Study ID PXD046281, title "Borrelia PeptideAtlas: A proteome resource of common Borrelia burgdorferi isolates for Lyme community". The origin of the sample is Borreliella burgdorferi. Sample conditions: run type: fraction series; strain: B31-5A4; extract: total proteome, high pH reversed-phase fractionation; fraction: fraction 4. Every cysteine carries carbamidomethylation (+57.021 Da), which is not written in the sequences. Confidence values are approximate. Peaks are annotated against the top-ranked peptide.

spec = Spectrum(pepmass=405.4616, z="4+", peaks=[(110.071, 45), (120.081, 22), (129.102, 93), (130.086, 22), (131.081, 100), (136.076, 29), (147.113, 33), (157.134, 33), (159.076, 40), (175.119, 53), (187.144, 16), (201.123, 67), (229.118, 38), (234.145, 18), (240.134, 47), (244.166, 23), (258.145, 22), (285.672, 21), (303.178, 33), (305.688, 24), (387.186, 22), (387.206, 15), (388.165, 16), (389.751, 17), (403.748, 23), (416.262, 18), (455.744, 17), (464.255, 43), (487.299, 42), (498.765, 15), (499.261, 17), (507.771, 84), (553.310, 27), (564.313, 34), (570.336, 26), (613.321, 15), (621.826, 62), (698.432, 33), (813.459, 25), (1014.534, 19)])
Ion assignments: nothing assigned
Best hit: unassigned